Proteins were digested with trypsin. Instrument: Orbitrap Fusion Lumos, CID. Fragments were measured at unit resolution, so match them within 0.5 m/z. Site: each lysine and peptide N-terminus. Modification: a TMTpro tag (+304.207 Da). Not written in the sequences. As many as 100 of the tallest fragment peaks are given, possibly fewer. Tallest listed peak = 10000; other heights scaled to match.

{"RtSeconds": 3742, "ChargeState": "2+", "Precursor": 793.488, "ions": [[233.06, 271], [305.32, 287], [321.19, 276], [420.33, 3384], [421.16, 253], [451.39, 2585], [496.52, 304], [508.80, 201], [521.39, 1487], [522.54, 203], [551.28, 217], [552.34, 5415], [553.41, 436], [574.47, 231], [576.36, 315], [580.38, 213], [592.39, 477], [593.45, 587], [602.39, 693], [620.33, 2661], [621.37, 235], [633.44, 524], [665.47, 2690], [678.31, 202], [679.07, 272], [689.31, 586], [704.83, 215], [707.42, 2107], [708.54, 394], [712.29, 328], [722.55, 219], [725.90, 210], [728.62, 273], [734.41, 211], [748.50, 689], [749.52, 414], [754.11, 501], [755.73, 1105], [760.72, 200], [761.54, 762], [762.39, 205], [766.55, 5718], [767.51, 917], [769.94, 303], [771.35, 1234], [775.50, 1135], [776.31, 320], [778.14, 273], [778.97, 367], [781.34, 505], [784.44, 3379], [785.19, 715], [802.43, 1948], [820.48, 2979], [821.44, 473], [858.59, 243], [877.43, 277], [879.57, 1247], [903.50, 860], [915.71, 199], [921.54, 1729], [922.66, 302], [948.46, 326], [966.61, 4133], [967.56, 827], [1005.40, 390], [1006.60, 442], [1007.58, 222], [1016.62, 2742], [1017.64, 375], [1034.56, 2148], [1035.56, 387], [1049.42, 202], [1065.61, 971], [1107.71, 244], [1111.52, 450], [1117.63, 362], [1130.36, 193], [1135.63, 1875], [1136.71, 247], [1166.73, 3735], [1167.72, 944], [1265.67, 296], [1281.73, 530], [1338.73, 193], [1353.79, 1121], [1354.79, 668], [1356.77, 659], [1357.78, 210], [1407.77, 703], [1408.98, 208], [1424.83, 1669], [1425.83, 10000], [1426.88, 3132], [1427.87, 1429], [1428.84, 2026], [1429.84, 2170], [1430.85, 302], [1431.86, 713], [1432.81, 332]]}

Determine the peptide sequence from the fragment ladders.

Since the precursor at m/z 793.488 has charge 2+, its neutral mass is 1584.961 Da.

y ions: C-terminus first, starting mass water plus a proton (19.018):
y1 451.39: +432.37 = K(+304.21)
y2 552.34: +100.95 = T
y3 665.47: +113.13 = L/I
y4 766.55: +101.08 = T
y5 879.57: +113.02 = L/I
y6 966.61: +87.04 = S
y7 1065.61: +99.00 = V
y8 1166.73: +101.12 = T
End of the y ladder to MH+: 419.24 = D with the terminal +304.21

b-ion ladder, read starting at the N-terminus, from a single proton (1.007):
b1 420.33: +419.32 = D with the terminal +304.21
b2 521.39: +101.06 = T
b3 620.33: +98.94 = V
b4 707.42: +87.09 = S
b5 820.48: +113.06 = L/I
b6 921.54: +101.06 = T
b7 1034.56: +113.02 = L/I
b8 1135.63: +101.07 = T
From the end of the b ladder to the whole peptide (MH+, less water): 432.33 = K(+304.21)

The match is the peptide DTVSITITK. Its calculated mass is 1584.958 Da. The steps do not tell L from I, so the letters chosen there are not shown by the ladders.

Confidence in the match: very high, 99%
Identified fragments:
y1: 451.39
y2: 552.34
y3: 665.47
y4: 766.55
y5: 879.57
y6: 966.61
y7: 1065.61
y8: 1166.73
b1: 420.33
b2: 521.39
b3: 620.33
b4: 707.42
b5: 820.48
b6: 921.54
b7: 1034.56
b8: 1135.63
y4-H2O: 748.50
b3-H2O: 602.39
b4-H2O: 689.31
b5-H2O: 802.43
b6-H2O: 903.50
b7-H2O: 1016.62
b8-H2O: 1117.63
a3: 592.39
a7: 1006.60
a8: 1107.71
prec-H2O++: 784.44
b1 M+1: 421.16
b2 M+1: 522.54
y2 M+1: 553.41
b3 M+1: 621.37
b4 M+1: 708.54
y4 M+1: 767.51
b5 M+1: 821.44
b6 M+1: 922.66
y6 M+1: 967.56
b7-H2O M+1: 1017.64
b7 M+1: 1035.56
b8 M+1: 1136.71
y8 M+1: 1167.72